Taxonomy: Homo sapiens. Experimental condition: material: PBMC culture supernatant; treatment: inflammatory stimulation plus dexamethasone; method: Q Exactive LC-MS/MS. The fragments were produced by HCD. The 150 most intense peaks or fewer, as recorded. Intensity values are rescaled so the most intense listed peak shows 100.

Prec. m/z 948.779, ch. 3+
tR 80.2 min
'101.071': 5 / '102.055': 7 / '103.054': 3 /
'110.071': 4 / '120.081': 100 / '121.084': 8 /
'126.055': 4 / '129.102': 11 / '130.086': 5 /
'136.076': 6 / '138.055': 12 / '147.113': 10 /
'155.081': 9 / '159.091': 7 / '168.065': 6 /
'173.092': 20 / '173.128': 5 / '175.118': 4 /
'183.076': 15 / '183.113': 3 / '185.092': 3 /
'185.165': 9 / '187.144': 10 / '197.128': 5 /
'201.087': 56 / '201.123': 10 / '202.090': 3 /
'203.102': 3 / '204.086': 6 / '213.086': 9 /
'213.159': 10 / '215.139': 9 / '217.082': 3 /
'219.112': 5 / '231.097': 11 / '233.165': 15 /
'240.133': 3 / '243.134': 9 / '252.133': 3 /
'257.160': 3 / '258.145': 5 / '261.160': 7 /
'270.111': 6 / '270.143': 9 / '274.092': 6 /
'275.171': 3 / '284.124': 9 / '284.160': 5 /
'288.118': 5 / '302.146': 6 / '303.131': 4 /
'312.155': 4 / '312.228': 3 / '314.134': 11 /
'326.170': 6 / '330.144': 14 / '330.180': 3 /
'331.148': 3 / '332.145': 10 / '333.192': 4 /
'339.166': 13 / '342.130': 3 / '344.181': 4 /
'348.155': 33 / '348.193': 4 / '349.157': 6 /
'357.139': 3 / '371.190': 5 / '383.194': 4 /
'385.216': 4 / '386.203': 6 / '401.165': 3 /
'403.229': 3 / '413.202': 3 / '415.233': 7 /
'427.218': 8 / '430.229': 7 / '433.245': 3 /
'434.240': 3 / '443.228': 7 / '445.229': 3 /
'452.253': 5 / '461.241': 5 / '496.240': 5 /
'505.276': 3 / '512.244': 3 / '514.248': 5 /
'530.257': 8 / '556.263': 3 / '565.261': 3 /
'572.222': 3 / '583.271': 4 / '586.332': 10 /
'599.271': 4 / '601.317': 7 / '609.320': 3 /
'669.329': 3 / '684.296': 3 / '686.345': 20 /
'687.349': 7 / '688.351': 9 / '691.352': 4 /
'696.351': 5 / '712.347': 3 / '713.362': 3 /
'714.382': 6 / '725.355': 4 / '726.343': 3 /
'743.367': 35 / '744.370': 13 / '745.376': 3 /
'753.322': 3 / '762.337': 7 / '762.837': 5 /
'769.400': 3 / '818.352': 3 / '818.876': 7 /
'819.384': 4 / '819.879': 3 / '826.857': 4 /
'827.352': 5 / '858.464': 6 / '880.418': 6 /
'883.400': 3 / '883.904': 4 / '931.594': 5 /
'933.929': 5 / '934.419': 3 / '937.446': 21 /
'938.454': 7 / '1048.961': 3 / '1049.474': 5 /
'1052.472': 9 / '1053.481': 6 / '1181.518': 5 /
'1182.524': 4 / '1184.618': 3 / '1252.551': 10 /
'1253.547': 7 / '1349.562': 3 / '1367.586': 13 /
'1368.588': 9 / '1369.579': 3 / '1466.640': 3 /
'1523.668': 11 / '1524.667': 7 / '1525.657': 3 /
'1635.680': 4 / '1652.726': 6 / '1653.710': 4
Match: EAFLSSLTETIEGVDAEDGHGPGEQQK (secure)
PTMs: none
Molecular formula: C120H186N32O48
Monoisotopic mass: 2843.3097 Da
Intensity explained: 70%
Protein: Complement factor B (CFB, P00751)
Location: 232-258
Protein's organism: Homo sapiens
Stretches of unproven order: E1-A2, S5-L7, T8-E9, P22-E24
Explained peaks: 147.11 (y1); 275.17 (y2); 403.23 (y3); 686.35 (y6); 743.37 (y7); 880.42 (y8); 937.45 (y9); 1052.47 (y10); 1181.52 (y11); 1252.55 (y12); 1367.59 (y13); 684.30 (y13²⁺); 1466.64 (y14); 1523.67 (y15); 762.34 (y15²⁺); 1652.73 (y16); 826.86 (y16²⁺); 883.40 (y17²⁺); 933.93 (y18²⁺); 1048.96 (y20²⁺); 201.09 (b2); 348.16 (b3); 461.24 (b4); 129.10 (y1-H2O); 130.09 (y1-NH3); 257.16 (y2-H2O); 258.15 (y2-NH3); 385.22 (y3-H2O); 386.20 (y3-NH3); 669.33 (y6-NH3); 725.36 (y7-H2O); 726.34 (y7-NH3); 1349.56 (y13-H2O); 1635.68 (y16-NH3); 818.35 (y16-NH3²⁺); 183.08 (b2-H2O); 330.14 (b3-H2O); 443.23 (b4-H2O); 530.26 (b5-H2O); 102.06 (a1); 173.09 (a2); 433.25 (a4); 155.08 (GP internal); 173.13 (LS-CO internal); 183.11 (LS-H2O internal); 187.14 (LT-CO internal); 197.13 (LT-H2O internal); 201.12 (LS internal); 203.10 (TE-CO internal); 213.09 (TE-H2O internal); 215.14 (LT internal); 219.11 (AF internal); 231.10 (TE internal); 233.17 (FL-CO internal); 243.13 (IE internal); 261.16 (FL internal); 284.12 (PGE internal); 314.13 (TET-H2O internal); 326.17 (LTE-H2O internal); 330.18 (FLS-H2O internal); 332.15 (TET internal); 344.18 (LTE internal); 348.19 (FLS internal); 401.17 (EGVD internal); 445.23 (LTET internal); 101.07 (imm. Q); 110.07 (imm. H); 120.08 (imm. F); 121.08 (imm. F iso1); 202.09 (b2 iso1); 331.15 (b3-H2O iso1); 349.16 (b3 iso1); 687.35 (y6 iso1); 744.37 (y7 iso1); 745.38 (y7 iso2); 762.84 (y15²⁺ iso1); 827.35 (y16²⁺ iso1); 883.90 (y17²⁺ iso1); 938.45 (y9 iso1); 1053.48 (y10 iso1); 1182.52 (y11 iso1); 1253.55 (y12 iso1); 1368.59 (y13 iso1); 1524.67 (y15 iso1); 1525.66 (y15 iso2)